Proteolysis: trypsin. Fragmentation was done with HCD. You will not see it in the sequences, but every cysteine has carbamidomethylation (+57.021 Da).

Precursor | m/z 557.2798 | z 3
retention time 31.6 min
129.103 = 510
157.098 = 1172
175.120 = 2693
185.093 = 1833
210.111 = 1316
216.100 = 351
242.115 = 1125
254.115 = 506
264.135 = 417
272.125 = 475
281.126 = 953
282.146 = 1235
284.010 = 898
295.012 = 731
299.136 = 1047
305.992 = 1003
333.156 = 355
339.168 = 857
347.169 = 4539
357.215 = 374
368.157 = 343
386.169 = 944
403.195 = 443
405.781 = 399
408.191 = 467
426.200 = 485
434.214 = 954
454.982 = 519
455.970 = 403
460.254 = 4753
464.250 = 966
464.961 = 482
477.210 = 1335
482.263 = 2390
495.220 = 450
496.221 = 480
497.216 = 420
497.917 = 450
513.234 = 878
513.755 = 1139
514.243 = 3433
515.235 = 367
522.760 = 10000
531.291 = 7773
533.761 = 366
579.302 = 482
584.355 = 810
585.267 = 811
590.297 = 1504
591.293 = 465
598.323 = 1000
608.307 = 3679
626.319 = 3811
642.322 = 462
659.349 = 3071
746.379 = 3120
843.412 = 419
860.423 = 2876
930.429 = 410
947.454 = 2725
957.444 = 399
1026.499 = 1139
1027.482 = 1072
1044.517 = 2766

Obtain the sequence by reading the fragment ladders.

Converting the precursor at m/z 557.2798 (3+) to neutral mass gives 1668.818 Da.

The y ions, taken from the C-terminus, build up from water plus a proton (19.018):
y1 175.120: +156.102 = R
y3 347.169: +172.049 = a gap that may be D + G (this step gives no order)
y4 460.254: +113.085 = L/I
y5 531.291: +71.037 = A
y6 659.349: +128.058 = Q
y7 746.379: +87.030 = S
y8 860.423: +114.044 = N
y9 947.454: +87.031 = S
y10 1044.517: +97.063 = P
Difference between MH+ and the last y ion: 625.31 = an unread stretch

b ladder (N-terminus first), start = proton (1.007):
b 242.115: +241.108 = an unread stretch
b 339.168: +97.053 = P
b 426.200: +87.032 = S
b 513.234: +87.034 = S
b 626.319: +113.085 = L/I

What the steps support is [241.108 Da]PSSLPSNSQAL[172.049 Da]R; they leave the rest open. L is written for L/I.

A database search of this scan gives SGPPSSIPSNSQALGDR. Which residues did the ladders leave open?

- SGP: calculated 241.106, observed 241.108
- GD: calculated 172.048, observed 172.049
Peptide mass: 1668.807 Da (calculated).

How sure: 99%
Assigned peaks:
157.10	internal PS-CO
175.12	y1
185.09	internal PS
216.10	internal SQ
242.12	b3
254.12	internal PSS-H2O
264.14	internal PPS-H2O
272.13	internal PSS
281.13	internal PSN-H2O
282.15	internal PPS
299.14	internal PSN
339.17	b4
347.17	y3
386.17	internal PSNS
408.19	b5-H2O
426.20	b5
460.25	y4
482.26	internal PPSSI
495.22	b6-H2O
513.23	b6
513.76	y10-H2O++
514.24	y10-NH3++
522.76	y10++
531.29	y5
579.30	y11++
585.27	internal PSNSQA
598.32	a7
608.31	b7-H2O
626.32	b7
642.32	y6-NH3
659.35	y6
746.38	y7
860.42	y8
930.43	y9-NH3
947.45	y9
1026.50	y10-H2O
1027.48	y10-NH3
1044.52	y10